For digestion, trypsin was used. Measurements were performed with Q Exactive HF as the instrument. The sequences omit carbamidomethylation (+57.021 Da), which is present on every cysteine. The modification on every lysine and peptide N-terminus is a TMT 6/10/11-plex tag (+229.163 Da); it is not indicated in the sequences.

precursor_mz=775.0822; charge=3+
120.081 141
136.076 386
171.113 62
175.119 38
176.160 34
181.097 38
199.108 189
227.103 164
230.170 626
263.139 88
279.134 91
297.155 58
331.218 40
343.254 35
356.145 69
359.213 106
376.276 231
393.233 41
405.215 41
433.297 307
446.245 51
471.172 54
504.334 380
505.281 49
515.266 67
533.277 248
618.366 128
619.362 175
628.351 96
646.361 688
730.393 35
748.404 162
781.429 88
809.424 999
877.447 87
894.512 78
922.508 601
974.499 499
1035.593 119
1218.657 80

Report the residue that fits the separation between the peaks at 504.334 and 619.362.
A gap of 115.028 fits aspartate (D), residue mass 115.027.

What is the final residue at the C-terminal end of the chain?
K, that is, lysine.

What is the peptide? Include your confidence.
ESSIYLIGGSIPEEDAGK [good]

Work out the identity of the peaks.
136.076 is imm. Y, 171.113 is internal IG, 199.108 is internal PE-CO, 227.103 is internal PE, 230.170 is whole tag, 331.218 is a1, 356.145 is internal PEE, 359.213 is b1, 376.276 is y1, 433.297 is y2, 446.245 is b2, 471.172 is internal PEED, 504.334 is y3, 505.281 is a3, 515.266 is b3-H2O, 533.277 is b3, 618.366 is a4, 619.362 is y4, 628.351 is b4-H2O, 646.361 is b4, 730.393 is y5-H2O, 748.404 is y5, 781.429 is a5, 809.424 is b5, 877.447 is y6, 894.512 is a6, 922.508 is b6, 974.499 is y7, 1035.593 is b7, 1218.657 is b10-H2O

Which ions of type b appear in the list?
b1, b2, b3, b4, b5, b6 and b7.